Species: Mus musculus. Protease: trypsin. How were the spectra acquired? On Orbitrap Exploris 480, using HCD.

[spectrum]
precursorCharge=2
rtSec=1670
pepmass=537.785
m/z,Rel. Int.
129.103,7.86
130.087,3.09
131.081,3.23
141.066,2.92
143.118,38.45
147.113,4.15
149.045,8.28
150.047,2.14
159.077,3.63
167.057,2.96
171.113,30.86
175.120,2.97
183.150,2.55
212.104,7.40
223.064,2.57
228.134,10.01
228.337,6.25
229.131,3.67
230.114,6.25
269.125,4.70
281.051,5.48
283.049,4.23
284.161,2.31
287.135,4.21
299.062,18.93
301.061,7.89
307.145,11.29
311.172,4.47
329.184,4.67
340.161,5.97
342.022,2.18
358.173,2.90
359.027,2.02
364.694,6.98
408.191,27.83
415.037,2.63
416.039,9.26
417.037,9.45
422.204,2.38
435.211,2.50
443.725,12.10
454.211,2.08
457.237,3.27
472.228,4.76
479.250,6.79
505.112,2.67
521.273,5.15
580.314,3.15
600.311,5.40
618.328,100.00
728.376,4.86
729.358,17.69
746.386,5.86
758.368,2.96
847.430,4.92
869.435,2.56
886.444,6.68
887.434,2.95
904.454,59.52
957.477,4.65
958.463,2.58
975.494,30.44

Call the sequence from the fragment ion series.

The precursor m/z of 537.785 at charge 2+ translates to a neutral mass of 1073.555 Da.

The y series is read from the C-terminus and starts from water plus a proton (19.018):
y1 147.113: +128.095 = K
y2 307.145: +160.032 = C(+57.02)
y3 408.191: +101.046 = T
y4 521.273: +113.082 = L/I
y5 618.328: +97.055 = P
y6 746.386: +128.058 = Q
y7 847.430: +101.044 = T
y8 904.454: +57.024 = G
y9 975.494: +71.040 = A
Delta mass, final y ion to intact peptide (MH+): 99.07 = V

The b ladder begins at 1.007 (a proton) and is read from the N-terminus:
b2 171.113: +170.106 = maybe A + V, or G + L/I; order not shown
b3 228.134: +57.021 = G
b4 329.184: +101.050 = T
b5 457.237: +128.053 = Q

So the match is VAGTQPITC[Carbamidomethyl]K, and its mass works out to 1073.554 Da. The ladders do not distinguish L from I.

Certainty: 0.99
Fragment ions: 129.10 = y1-H2O, 130.09 = y1-NH3, 131.08 = internal GT-CO, 141.07 = internal GT-H2O, 143.12 = a2, 147.11 = y1, 159.08 = internal GT, 171.11 = b2, 212.10 = internal TQ-H2O, 228.13 = b3, 230.11 = internal TQ, 269.13 = internal GTQ-H2O, 287.14 = internal GTQ, 307.15 = y2, 311.17 = b4-H2O, 329.18 = b4, 358.17 = internal AGTQ, 364.69 = y6-H2O++, 408.19 = y3, 443.73 = y8-H2O++, 457.24 = b5, 479.25 = y9-H2O++, 521.27 = y4, 600.31 = y5-H2O, 618.33 = y5, 728.38 = y6-H2O, 729.36 = y6-NH3, 746.39 = y6, 847.43 = y7, 886.44 = y8-H2O, 887.43 = y8-NH3, 904.45 = y8, 957.48 = y9-H2O, 958.46 = y9-NH3, 975.49 = y9